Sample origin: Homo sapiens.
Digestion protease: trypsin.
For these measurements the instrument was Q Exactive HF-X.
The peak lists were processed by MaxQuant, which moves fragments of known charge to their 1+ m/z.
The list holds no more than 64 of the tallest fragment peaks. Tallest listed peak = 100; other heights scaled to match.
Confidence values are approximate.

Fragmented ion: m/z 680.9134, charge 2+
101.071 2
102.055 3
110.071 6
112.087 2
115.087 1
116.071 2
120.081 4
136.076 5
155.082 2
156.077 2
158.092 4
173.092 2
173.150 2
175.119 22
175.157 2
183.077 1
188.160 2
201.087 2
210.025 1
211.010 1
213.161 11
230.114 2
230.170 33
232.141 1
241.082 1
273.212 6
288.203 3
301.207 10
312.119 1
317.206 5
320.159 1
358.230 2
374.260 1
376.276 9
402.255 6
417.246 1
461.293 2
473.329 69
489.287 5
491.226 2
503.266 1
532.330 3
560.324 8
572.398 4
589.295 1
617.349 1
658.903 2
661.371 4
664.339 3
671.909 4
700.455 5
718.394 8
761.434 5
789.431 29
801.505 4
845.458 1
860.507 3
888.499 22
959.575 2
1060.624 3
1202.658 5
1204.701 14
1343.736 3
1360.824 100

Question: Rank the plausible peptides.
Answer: (tmt)-ATSATGAVPK(tmt) - very high

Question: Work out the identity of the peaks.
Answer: [(1360.82, "prec"), (473.33, "y2"), (230.17, "tag ion"), (789.43, "b7"), (888.50, "b8"), (301.21, "b1"), (376.28, "y1"), (718.39, "b6"), (560.32, "b4"), (273.21, "a1"), (402.26, "b2"), (489.29, "b3"), (700.46, "y5"), (761.43, "a7"), (671.91, "prec-H2O 2+"), (661.37, "b5"), (572.40, "y3"), (801.51, "y6"), (532.33, "a4"), (1060.62, "y9"), (860.51, "a8"), (959.58, "y8"), (230.11, "int ATG"), (155.08, "int AT-H2O"), (461.29, "a3"), (173.09, "int AT"), (374.26, "a2")]

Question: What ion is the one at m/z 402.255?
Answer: m/z 402.255 represents b2, namely the first 2 residues (AT), charge 1+.

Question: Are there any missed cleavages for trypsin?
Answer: Missed cleavages: none.

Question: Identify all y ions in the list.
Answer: y1, y2, y3, y5, y6, y8 and y9.